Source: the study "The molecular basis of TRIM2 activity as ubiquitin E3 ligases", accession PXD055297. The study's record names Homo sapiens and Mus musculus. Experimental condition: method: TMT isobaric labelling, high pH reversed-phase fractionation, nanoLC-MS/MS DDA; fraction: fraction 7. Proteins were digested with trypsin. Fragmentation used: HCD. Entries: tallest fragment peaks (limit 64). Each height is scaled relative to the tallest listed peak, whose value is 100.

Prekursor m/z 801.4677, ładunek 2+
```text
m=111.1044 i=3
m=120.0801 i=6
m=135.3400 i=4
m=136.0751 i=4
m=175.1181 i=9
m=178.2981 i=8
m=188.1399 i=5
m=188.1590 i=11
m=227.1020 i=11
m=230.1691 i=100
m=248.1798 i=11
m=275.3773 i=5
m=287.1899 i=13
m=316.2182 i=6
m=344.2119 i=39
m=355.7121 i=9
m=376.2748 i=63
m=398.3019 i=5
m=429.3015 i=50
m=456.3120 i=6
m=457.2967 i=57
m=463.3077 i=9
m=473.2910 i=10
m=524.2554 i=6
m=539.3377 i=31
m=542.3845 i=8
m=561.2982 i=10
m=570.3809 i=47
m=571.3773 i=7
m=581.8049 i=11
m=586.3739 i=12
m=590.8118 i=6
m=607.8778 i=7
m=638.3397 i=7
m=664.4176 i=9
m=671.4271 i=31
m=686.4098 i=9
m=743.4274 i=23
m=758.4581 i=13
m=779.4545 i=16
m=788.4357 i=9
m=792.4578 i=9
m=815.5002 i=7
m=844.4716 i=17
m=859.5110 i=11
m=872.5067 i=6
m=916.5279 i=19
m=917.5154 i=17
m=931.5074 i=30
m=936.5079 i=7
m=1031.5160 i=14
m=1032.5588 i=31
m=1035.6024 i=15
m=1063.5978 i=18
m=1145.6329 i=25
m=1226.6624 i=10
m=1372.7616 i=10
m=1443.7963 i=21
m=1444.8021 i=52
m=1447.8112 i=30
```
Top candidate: [+229.1629]-GGILTSTGFYK[+229.1629] (confidence 0.99)
Precursor error: -1.4 ppm
Cleavages seen: 10 of 10
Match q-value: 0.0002
Residues the ladder does not order: none
Peak assignments:
230.1691: tag ion
376.2748: y1
457.2967: b3
429.3015: a3
570.3809: b4
344.2119: b2
671.4271: b5
1032.5588: y7
539.3377: y2
931.5074: y6
1145.6329: y8
743.4274: y4
916.5279: b8
1063.5978: b9
844.4716: y5
1035.6024: a9
758.4581: b6
287.1899: b1
859.5110: b7
1226.6624: b10
686.4098: y3
792.4578: prec-H2O(2+)
542.3845: a4
316.2182: a2
120.0801: F immonium
136.0751: Y immonium